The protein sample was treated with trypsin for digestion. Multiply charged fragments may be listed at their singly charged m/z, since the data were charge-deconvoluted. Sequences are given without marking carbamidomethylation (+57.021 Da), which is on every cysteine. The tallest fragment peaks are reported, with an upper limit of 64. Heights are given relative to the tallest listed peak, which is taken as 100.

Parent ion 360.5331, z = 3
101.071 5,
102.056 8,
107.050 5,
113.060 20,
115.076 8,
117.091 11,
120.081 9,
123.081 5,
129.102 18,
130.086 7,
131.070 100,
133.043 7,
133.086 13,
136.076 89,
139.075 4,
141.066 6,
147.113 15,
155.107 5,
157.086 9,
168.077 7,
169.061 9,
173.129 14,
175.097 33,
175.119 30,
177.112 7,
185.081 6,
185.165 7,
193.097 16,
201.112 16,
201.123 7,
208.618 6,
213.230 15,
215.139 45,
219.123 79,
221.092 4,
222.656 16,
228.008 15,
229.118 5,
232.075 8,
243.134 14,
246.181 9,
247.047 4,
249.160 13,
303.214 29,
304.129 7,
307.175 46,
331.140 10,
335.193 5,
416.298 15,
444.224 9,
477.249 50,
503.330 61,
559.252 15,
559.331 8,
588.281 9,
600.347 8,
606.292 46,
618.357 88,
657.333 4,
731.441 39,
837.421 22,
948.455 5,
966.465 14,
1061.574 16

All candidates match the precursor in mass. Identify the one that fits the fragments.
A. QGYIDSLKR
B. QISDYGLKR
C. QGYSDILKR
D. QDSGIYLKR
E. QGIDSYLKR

Answer: A
b and y ions matched: 6 for A, 3 for B, 4 for C, 3 for D and 3 for E.

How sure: almost certain
Peak identities: Y immonium at 136.08 | y(5) at 618.36 | y(4) at 503.33 | y(6) at 731.44 | y(1) at 175.12 | y(2) at 303.21 | b(5)-H2O at 559.25 | y(3) at 416.30 | b(3)-H2O at 331.14 | b(2)-NH3 at 169.06 | b(4)-H2O at 444.22 | y(5)-H2O at 600.35 | b(2)-H2O at 168.08 | a(1) at 101.07